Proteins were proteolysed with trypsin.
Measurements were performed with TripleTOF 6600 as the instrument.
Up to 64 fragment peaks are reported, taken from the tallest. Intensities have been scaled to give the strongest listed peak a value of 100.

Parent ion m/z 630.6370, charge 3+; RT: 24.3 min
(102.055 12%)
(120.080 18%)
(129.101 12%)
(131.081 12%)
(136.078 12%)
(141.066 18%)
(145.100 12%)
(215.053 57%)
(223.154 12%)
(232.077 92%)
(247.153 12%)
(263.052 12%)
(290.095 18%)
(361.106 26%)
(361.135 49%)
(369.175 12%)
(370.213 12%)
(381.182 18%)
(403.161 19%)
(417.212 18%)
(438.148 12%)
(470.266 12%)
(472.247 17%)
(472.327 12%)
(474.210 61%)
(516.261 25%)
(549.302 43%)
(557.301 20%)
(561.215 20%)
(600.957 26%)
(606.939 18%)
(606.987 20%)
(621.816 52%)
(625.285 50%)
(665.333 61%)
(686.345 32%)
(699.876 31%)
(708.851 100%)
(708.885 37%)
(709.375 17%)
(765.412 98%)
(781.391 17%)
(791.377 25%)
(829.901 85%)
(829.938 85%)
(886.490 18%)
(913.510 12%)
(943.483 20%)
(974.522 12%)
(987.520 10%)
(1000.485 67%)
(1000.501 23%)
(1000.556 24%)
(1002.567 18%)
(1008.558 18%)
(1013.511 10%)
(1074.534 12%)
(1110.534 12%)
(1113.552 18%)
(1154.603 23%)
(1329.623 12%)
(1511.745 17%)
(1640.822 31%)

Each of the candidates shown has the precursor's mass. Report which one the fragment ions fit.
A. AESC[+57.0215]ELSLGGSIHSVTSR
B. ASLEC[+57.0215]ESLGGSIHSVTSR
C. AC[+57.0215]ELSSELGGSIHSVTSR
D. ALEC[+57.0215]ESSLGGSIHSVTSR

AC[+57.0215]ELSSELGGSIHSVTSR, choice C. Per candidate, the matched b and y ions number 7 for A, 8 for B, 13 for C and 9 for D.

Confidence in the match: 99%
Ion assignments: 708.851 -> y14++, 765.412 -> y15++, 232.077 -> b2, 829.901 -> y16++, 665.333 -> y13++, 474.210 -> b4, 621.816 -> y12++, 549.302 -> y5, 686.345 -> y6, 1640.822 -> y16-H2O, 1000.501 -> y10, 557.301 -> y11++, 943.483 -> y9, 403.161 -> int C[+57.0215]EL, 886.490 -> y8, 472.247 -> y9++, 1511.745 -> y15-H2O, 102.055 -> imm(E)